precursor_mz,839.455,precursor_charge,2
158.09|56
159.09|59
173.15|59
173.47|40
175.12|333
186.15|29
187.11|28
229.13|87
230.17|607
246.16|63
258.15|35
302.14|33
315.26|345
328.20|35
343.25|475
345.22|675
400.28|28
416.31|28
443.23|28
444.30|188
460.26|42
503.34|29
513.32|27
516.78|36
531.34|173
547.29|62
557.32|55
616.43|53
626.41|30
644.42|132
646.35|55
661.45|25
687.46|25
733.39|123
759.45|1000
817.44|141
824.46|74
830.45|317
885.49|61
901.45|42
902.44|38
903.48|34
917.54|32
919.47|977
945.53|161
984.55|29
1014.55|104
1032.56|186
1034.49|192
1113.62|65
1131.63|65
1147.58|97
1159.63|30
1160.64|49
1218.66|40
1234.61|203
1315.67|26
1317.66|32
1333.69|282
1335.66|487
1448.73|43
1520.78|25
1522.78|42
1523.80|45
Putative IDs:
1. (+229.16)-ITSLDWSVSDVAR [very strong]
Mods: a TMT 6/10/11-plex tag on the N-terminus; Bonds covered: 12 of 12; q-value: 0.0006; Taxon: Chlamydomonas reinhardtii; Measured neutral mass: 1676.895 Da; Residues the ladder does not order: none
Explained peaks:
b5 759.45
y8 919.47
y3 345.22
intact tag 230.17
y12 1335.66
b1 343.25
a1 315.26
y1 175.12
prec-H2O++ 830.45
b10 1333.69
y11 1234.61
y9 1034.49
b2 444.30
b7 1032.56
b3 531.34
b6 945.53
b4 644.42
y7 733.39
b7-H2O 1014.55
y10 1147.58
y2-NH3 229.13
b8-H2O 1113.62
b8 1131.63
y2 246.16
y5 547.29
imm. W 159.09
y1-NH3 158.09
y6 646.35
a4 616.43
y4 460.26
y8-H2O 901.45
b9 1218.66
y8-NH3 902.44
y3-NH3 328.20
a6 917.54
b4-H2O 626.41
a3 503.34
SV internal 187.11
a2 416.31
y4-NH3 443.23
b3-H2O 513.32
b10-H2O 1315.67

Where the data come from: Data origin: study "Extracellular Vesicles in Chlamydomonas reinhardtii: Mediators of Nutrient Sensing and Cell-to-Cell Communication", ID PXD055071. The analysed material came from Chlamydomonas reinhardtii. Conditions of this sample: material: extracellular vesicles from culture medium. The digesting enzyme was trypsin. Tandem mass spectra were obtained on Orbitrap Fusion by means of HCD fragmentation.